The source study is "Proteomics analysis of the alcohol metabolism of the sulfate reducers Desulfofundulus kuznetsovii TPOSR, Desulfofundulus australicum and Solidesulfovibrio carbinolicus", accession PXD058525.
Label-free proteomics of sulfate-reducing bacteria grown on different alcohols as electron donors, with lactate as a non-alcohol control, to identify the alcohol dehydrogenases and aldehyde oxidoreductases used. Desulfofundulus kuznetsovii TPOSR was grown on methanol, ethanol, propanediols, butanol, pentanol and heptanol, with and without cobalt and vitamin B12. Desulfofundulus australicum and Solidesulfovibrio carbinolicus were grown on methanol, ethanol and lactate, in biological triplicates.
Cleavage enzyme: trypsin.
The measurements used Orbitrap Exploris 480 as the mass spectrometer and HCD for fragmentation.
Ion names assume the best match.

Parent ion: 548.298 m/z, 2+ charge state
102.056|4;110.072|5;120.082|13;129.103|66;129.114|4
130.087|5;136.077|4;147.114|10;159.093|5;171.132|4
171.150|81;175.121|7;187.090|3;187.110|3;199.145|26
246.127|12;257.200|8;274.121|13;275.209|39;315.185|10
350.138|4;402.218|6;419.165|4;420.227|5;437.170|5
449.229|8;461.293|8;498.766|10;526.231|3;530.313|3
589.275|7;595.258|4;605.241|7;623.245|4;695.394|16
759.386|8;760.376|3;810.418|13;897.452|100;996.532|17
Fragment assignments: {"y1 +K": 147.114, "y2 +K": 275.209, "y3 +W": 461.293, "y5 +FS": 695.394, "y6 +D": 810.418, "y7 +S": 897.452, "y7++": 449.229, "y8 +V": 996.532, "y8++": 498.766, "b2 +VV": 199.145, "y1-H2O": 129.103, "y1-NH3": 130.087, "y2-H2O": 257.200, "y4-H2O": 530.313, "a2": 171.150, "int VS": 187.110, "int SW-CO": 246.127, "int SW": 274.121, "int WK": 315.185, "int SDF": 350.138, "int SWK": 402.218, "int SDFS": 437.170, "immonium F": 120.082, "immonium W": 159.093}
Candidate: VVSDFSWKK
Confidence: high, 99%
Modified residues: none
Chemical formula: C52H78N12O14
Share of listed intensity explained: 86%
Backbone bonds with an ion: 7 of 8
Protein match: Large ribosomal subunit protein uL4 (rplD, A0A4V0YR38)
Residues: 142-150
Measured neutral mass: 1094.581 Da